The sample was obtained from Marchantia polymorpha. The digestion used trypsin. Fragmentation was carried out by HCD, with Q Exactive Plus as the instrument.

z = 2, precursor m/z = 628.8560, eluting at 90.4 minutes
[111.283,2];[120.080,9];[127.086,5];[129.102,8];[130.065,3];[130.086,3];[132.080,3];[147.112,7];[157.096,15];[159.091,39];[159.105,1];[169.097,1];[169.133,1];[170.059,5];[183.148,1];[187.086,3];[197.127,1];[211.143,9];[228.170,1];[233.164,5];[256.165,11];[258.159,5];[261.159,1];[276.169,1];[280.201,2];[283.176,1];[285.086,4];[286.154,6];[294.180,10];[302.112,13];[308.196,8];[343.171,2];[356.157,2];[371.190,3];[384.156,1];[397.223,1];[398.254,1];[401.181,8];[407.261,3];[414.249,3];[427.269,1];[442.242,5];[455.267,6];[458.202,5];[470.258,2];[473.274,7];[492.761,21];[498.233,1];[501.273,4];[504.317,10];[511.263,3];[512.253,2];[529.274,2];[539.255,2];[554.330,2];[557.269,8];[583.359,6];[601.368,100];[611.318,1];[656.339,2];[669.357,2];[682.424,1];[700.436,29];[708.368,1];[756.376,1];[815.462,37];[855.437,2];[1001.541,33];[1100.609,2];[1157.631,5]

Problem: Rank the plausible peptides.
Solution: VGVWDVPPIFK
Match confidence: 99%
Runners-up: nothing close

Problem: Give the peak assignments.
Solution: 120.080 = immonium F, 129.102 = a2, 130.086 = y1-NH3, 147.112 = y1, 157.096 = b2, 159.091 = immonium W, 169.133 = internal VP-CO, 183.148 = internal PI-CO, 197.127 = internal VP, 211.143 = internal PI, 228.170 = a3, 233.164 = internal IF-CO, 256.165 = b3, 258.159 = internal VW-CO, 261.159 = internal IF, 276.169 = y2-H2O, 286.154 = internal VW, 294.180 = y2, 302.112 = internal WD, 308.196 = internal PPI, 401.181 = internal VWD, 407.261 = y3, 414.249 = a4, 442.242 = b4, 455.267 = internal PPIF, 458.202 = internal GVWD, 492.761 = y8-NH3^2, 498.233 = internal WDVP, 501.273 = y8^2, 504.317 = y4, 529.274 = a5, 539.255 = b5-H2O, 557.269 = b5, 601.368 = y5, 656.339 = b6, 700.436 = y6, 815.462 = y7, 1001.541 = y8, 1100.609 = y9, 1157.631 = y10